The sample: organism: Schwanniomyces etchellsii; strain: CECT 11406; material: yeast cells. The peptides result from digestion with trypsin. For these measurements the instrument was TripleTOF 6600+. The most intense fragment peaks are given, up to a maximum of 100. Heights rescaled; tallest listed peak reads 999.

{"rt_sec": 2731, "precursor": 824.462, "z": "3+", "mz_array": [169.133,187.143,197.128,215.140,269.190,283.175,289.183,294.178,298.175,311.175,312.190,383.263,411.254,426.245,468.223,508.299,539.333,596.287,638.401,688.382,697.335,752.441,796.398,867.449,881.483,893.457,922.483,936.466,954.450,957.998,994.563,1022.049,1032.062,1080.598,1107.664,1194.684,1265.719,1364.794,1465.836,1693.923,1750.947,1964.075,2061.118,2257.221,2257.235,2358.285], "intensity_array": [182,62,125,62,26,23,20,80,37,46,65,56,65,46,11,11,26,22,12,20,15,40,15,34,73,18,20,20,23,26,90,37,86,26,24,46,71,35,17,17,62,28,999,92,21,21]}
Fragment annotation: 289.183 is y3 +AAK | 426.245 is y4 +H | 539.333 is y5 +I | 638.401 is y6 +V | 752.441 is y7 +N | 881.483 is y8 +E | 994.563 is y9 +L | 1107.664 is y10 +L | 1194.684 is y11 +S | 1265.719 is y12 +A | 1364.794 is y13 +V | 1465.836 is y14 +T | 1693.923 is y16 +PM | 1750.947 is y17 +G | 1964.075 is y20 +GGV | 2061.118 is y21 +P | 1080.598 is y22 2+ +V | 2257.235 is y23 +P | 2358.285 is y24 +T | 215.140 is b2 +IT | 312.190 is b3 +P | 411.254 is b4 +V | 1022.049 is y21-H2O 2+ | 197.128 is b2-H2O | 294.178 is b3-H2O | 187.143 is a2 | 383.263 is a4 | 298.175 is internal TPV
Putative peptide: ITPVPGGVGPMTVASLLENVIHAAK (0.99)
Modifications: none | Chemical formula: C111H187N29O32S | Intensity explained: 77% | Bond coverage: 19 of 24